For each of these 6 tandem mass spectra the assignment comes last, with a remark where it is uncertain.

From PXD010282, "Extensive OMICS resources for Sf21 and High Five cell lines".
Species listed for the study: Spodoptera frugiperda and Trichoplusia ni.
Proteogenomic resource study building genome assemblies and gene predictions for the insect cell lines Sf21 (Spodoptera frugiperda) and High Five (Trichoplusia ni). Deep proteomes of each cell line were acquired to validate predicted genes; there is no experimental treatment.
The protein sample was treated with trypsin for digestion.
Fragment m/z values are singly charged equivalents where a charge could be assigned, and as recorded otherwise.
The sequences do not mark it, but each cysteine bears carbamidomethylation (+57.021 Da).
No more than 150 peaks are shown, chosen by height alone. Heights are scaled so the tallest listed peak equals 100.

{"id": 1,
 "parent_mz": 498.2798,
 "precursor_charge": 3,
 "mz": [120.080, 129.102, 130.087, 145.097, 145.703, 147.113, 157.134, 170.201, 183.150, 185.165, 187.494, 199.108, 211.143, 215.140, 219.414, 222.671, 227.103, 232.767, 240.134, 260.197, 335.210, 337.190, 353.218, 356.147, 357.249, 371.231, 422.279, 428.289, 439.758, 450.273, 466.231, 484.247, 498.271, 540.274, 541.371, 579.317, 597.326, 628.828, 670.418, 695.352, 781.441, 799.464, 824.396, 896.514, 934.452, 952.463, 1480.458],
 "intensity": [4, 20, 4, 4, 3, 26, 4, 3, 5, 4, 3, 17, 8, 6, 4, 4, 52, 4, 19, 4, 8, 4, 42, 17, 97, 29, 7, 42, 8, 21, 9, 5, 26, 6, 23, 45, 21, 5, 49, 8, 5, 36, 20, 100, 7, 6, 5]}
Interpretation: EKIPEPEEIAPLK
Conf.: near certain
Formula: C68H113N15O22
Calculated monoisotopic mass: 1491.8185 Da
Precursor error: -0.6 ppm
Intensity explained: 83%
Order not fixed by the main ion series: E1-I3, P4-E5
Fragment annotation: y1 147.113, y2 260.197, y3 357.249, y4 428.289, y5 541.371, y6 670.418, y7 799.464, y8 896.514, b3 371.231, b5 597.326, b8 952.463, y1-H2O 129.102, y1-NH3 130.087, y7-H2O 781.441, y8-H2O^2 439.758, b2-H2O 240.134, b3-H2O 353.218, b4-H2O 450.273, b5-H2O 579.317, b8-H2O 934.452, internal IP-CO 183.150, internal PE-CO 199.108, internal IP 211.143, internal PE 227.103, internal EPE 356.147

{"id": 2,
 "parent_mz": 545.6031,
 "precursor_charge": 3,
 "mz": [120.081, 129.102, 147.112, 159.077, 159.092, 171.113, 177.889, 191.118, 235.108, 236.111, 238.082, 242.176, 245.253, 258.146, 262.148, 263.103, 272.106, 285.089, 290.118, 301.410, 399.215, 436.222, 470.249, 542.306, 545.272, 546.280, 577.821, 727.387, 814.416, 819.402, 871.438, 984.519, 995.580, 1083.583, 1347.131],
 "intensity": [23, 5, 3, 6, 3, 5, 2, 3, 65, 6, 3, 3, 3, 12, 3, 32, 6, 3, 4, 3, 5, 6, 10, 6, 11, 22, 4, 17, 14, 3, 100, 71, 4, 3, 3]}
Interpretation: DFMSAVLGSGSLAHSR
Conf.: near certain
Formula: C69H111N21O23S
Calculated monoisotopic mass: 1633.7882 Da
Precursor error: -0.5 ppm
Intensity explained: 84%
Order not fixed by the main ion series: D1-F2, M3-S4, G10-L12, S15-R16
Fragment annotation: y2 262.148, y3 399.215, y4 470.249, y7 727.387, y8 814.416, y9 871.438, y9^2 436.222, y10 984.519, y11 1083.583, y11^2 542.306, y12^2 577.821, b2 263.103, a2 235.108, internal SA 159.077, internal AV 171.113, internal SAV 258.146, internal MSA-H2O 272.106, internal MSA 290.118, Imm-F 120.081, a2 iso1 236.111

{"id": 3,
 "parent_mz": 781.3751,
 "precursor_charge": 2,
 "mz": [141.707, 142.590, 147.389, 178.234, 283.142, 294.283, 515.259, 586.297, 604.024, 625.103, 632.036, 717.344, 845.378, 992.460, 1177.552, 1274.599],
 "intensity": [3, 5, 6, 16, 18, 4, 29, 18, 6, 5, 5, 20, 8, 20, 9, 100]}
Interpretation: STVPGQFQMAPGGER
Conf.: very likely
Formula: C66H104N20O22S
Calculated monoisotopic mass: 1560.7355 Da
Precursor error: +0.1 ppm
Intensity explained: 82%
Order not fixed by the main ion series: S1-V3, G5-Q6, Q8-M9, P11-R15
Fragment annotation: y5 515.259, y6 586.297, y8 845.378, y9 992.460, y11 1177.552, y12 1274.599, b7 717.344, internal PGQ 283.142

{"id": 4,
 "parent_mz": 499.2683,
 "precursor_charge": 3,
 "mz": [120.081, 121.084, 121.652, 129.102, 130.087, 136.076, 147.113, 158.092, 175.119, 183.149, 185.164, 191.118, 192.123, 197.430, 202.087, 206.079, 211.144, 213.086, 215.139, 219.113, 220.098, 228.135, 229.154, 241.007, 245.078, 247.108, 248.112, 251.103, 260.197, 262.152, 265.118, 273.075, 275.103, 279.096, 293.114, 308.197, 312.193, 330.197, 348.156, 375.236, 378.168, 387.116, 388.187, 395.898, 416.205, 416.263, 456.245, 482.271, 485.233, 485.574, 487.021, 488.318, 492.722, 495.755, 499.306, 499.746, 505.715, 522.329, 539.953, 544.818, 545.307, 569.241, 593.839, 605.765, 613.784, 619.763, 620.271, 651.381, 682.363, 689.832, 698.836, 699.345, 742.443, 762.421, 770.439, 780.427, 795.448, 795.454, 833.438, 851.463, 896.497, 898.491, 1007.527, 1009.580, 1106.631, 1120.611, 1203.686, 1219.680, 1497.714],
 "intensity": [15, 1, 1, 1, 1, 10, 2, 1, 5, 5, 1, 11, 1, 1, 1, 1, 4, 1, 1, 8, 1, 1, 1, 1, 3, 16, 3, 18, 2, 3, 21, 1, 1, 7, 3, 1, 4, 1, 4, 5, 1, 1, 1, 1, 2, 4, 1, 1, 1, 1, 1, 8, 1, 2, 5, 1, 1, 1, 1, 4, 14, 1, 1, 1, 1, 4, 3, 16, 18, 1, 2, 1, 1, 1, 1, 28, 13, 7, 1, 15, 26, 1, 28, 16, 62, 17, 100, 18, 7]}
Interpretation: EYPPLTLHELQR
Conf.: near certain
Formula: C68H106N18O20
Calculated monoisotopic mass: 1494.7831 Da
Precursor error: -0.0 ppm
Intensity explained: 52%
Order not fixed by the main ion series: E1-Y2, L10-Q11
Fragment annotation: y1 175.119, y3 416.263, y4 545.307, y5 682.363, y6 795.448, y7 896.497, y8 1009.580, y9 1106.631, y10 1203.686, b2 293.114, y1-NH3 158.092, y9-H2O^2 544.818, y10-NH3^2 593.839, b2-H2O 275.103, a2 265.118, internal PL-CO 183.149, internal PL 211.144, internal LT 215.139, internal PPL 308.197, internal PLT 312.193, internal PPLTL 522.329, Imm-Y 136.076

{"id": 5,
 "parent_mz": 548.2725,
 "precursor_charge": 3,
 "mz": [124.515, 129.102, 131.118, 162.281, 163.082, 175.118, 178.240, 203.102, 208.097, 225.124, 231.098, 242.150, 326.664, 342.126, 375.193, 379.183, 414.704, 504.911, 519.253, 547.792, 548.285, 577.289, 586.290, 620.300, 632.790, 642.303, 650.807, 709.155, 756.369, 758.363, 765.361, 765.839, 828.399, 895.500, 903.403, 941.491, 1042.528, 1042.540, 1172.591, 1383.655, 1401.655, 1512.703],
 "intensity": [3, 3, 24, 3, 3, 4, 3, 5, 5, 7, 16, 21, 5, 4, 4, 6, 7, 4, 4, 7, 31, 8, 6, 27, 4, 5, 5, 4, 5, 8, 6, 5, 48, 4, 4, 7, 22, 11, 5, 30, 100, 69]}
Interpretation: LQTEETLAHTEQSR
Conf.: near certain
Formula: C67H111N21O27
Calculated monoisotopic mass: 1641.7958 Da
Precursor error: -0.1 ppm
Intensity explained: 74%
Order not fixed by the main ion series: E11-S13
Fragment annotation: y1 175.118, y4 519.253, y5 620.300, y6^2 379.183, y7 828.399, y7^2 414.704, y8 941.491, y9 1042.528, y10^2 586.290, y11^2 650.807, y12 1401.655, y13^2 765.361, b2 242.150, y10-H2O^2 577.289, y11-NH3^2 642.303, y12-H2O 1383.655, y13-NH3 1512.703, y13-H2O^2 756.369, b2-NH3 225.124, internal TE-CO 203.102, internal TE 231.098

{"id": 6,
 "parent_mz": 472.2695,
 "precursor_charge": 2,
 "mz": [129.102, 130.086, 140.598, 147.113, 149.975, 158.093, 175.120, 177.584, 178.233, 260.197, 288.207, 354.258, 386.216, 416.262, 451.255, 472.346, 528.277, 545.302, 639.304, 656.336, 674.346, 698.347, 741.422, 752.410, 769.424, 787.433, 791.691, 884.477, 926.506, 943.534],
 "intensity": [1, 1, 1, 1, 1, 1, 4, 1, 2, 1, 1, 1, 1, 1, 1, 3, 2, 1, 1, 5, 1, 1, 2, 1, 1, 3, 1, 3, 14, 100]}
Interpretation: RLEEQLR
Conf.: toss-up
Competing matches: RIEEQIR - long shot; RIEQELR - long shot
Fragment annotation (top candidate): y1 175.120, y2 288.207, y3 416.262, y4 545.302, y5 674.346, y6 787.433, b4 528.277, b5 656.336, b6 769.424, y1-NH3 158.093, b5-NH3 639.304, a6 741.422, p 943.534